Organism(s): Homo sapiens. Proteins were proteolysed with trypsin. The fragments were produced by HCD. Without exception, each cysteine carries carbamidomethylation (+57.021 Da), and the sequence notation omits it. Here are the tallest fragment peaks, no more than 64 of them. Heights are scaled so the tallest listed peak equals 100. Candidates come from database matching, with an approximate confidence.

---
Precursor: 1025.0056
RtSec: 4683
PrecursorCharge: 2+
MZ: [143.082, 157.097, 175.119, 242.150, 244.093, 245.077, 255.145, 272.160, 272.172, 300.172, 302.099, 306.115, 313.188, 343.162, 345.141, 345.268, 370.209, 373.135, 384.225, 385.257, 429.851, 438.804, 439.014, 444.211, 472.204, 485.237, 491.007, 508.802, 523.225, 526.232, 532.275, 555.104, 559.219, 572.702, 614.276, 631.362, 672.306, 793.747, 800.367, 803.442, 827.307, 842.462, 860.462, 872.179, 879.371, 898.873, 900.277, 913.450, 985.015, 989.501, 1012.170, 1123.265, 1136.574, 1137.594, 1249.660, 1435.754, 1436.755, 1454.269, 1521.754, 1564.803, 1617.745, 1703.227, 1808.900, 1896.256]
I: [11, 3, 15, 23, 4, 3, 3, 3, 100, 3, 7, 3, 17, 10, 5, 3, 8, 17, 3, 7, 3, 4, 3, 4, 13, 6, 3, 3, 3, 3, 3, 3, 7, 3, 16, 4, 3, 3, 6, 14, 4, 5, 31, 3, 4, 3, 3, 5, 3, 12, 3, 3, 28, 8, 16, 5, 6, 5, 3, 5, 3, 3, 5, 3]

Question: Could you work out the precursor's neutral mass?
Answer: It is 2047.997 Da, since (m/z − 1.00728) × 2 gives that value.

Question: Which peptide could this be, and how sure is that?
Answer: [Carbamyl]-VVAGDEWLFEGPGTYIPR
P(correct): 0.99
Competing matches: none

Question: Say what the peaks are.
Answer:
m/z 272.172: y2
m/z 860.462: y8
m/z 1136.574: y10
m/z 242.150: b2
m/z 313.188: b3
m/z 373.135: int(AGDE)
m/z 614.276: b6
m/z 1249.660: y11
m/z 175.119: y1
m/z 803.442: y7
m/z 989.501: y9
m/z 143.082: b1
m/z 343.162: int(VAGD)
m/z 370.209: b4
m/z 385.257: y3
m/z 302.099: int(GDE)
m/z 485.237: b5
m/z 913.450: b8
m/z 631.362: y5-H2O
m/z 244.093: int(AGD)
m/z 245.077: int(DE)
m/z 255.145: y2-NH3
m/z 532.275: int(PGTYI)
m/z 300.172: int(WL)

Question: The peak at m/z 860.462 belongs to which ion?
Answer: m/z: 860.462 | Ion: y8 | Description: the last 8 residues (GPGTYIPR), charge 1+

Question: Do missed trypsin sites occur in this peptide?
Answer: Missed cleavages: none.

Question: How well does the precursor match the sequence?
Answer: The computed m/z is 1025.0074; the error is therefore -1.8 ppm.